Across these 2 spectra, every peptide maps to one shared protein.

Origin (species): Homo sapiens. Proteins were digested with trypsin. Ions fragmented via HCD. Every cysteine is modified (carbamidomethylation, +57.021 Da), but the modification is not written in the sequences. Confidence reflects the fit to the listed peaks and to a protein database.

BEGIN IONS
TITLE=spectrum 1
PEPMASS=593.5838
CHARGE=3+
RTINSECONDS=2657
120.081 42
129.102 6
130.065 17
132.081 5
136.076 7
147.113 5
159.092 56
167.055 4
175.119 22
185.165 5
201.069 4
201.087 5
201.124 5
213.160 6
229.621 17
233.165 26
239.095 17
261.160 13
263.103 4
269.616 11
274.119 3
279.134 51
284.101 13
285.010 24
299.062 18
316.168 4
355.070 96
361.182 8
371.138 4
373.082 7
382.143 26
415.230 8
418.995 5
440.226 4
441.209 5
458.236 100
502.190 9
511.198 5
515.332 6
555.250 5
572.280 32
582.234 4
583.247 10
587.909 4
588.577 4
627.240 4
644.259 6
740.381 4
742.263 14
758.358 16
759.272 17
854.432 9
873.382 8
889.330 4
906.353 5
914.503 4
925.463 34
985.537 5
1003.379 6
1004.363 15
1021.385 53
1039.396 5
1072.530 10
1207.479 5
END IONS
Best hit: QDREDDFDWNPADR 99%
Fragment matches: 175.119 is y1 | 361.182 is y3 | 458.236 is y4 | 229.621 is y4 2+ | 572.280 is y5 | 758.358 is y6 | 873.382 is y7 | 644.259 is b5 | 906.353 is b7 | 1021.385 is b8 | 511.198 is b8 2+ | 1207.479 is b9 | 440.226 is y4-H2O | 441.209 is y4-NH3 | 555.250 is y5-NH3 | 627.240 is b5-NH3 | 742.263 is b6-NH3 | 371.138 is b6-H2O 2+ | 889.330 is b7-NH3 | 1003.379 is b8-H2O | 1004.363 is b8-NH3 | 502.190 is b8-H2O 2+ | 587.909 is precursor-NH3 3+ | 263.103 is int DF | 120.081 is imm(F) | 159.092 is imm(W)

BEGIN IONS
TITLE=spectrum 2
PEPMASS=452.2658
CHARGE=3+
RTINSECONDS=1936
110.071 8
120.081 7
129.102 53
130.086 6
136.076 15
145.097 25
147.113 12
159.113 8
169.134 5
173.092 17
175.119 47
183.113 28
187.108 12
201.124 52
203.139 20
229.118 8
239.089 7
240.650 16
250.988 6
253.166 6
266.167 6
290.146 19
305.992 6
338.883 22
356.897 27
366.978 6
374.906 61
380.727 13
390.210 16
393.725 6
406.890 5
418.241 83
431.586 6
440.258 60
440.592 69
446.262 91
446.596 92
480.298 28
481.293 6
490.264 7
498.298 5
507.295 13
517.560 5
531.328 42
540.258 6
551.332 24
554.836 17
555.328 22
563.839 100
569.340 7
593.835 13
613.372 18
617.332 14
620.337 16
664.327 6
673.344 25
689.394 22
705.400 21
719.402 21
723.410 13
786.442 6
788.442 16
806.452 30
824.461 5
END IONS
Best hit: EVLRAPGTIKDR 99%
Fragment matches: 175.119 is y1 | 290.146 is y2 | 418.241 is y3 | 531.328 is y4 | 266.167 is y4 2+ | 689.394 is y6 | 786.442 is y7 | 393.725 is y7 2+ | 507.295 is y9 2+ | 563.839 is y10 2+ | 613.372 is y11 2+ | 229.118 is b2 | 498.298 is b4 | 569.340 is b5 | 723.410 is b7 | 824.461 is b8 | 554.836 is y10-H2O 2+ | 555.328 is y10-NH3 2+ | 480.298 is b4-H2O | 240.650 is b4-H2O 2+ | 551.332 is b5-H2O | 705.400 is b7-H2O | 806.452 is b8-H2O | 201.124 is a2 | 446.262 is precursor-H2O 3+ | 446.596 is precursor-H2O 3+ 13C

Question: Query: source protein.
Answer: Epidermal growth factor-like protein 6 (EGFL6, Q8IUX8).

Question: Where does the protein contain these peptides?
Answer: EVLRAPGTIKDR (268-279), QDREDDFDWNPADR (413-426).

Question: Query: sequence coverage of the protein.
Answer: They account for 26 of the protein's 553 residues (5%).